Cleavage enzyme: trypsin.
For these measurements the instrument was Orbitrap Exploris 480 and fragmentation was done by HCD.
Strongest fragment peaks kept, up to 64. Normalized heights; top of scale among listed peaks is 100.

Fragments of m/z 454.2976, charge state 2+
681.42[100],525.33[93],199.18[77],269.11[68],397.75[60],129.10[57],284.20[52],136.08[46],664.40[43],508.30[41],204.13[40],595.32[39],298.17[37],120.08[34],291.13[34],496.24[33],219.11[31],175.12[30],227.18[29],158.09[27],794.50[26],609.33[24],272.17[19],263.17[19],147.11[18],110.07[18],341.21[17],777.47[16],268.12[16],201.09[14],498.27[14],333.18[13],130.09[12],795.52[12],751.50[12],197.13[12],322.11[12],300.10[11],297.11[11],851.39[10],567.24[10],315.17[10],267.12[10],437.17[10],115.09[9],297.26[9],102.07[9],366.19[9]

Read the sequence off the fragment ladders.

The precursor at m/z 454.2976 with charge 2+ has a neutral mass of 906.581 Da.

We read the y series from the C-terminus, starting from water plus a proton (19.018):
y1 175.12: +156.10 = R
y2 272.17: +97.05 = P
y4 525.33: +253.16 = a mass that would fit P + R
y? 681.42: +156.09 = a mass that would fit R, or G + V
y? 794.50: +113.08 = L/I
Last y ion to MH+: 113.09 = L/I

From a start of one proton (1.007), the b ions read from the N-terminal end:
b2 227.18: +226.17 = possibly L/I + L/I
b3 284.20: +57.02 = G

b 284.20 plus y 525.33 differs from the neutral mass plus two protons by 99.07 = V

Sequence with mass gaps: LLGV{253.16}PR. Leu and Ile weigh the same, so both are written L.

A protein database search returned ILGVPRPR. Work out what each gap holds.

PR accounts for the 253.16 gap (calc. 253.154).
The whole peptide comes to 906.576 Da, against 906.581 measured.

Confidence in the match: 0.99
Fragment assignments:
y1-NH3 158.09
y1 175.12
VP internal 197.13
a2 199.18
b2 227.18
y4²⁺ 263.17
y2 272.17
b3 284.20
y6²⁺ 341.21
y7²⁺ 397.75
y4-NH3 508.30
y4 525.33
y6-NH3 664.40
y6 681.42
y7-NH3 777.47
y7 794.50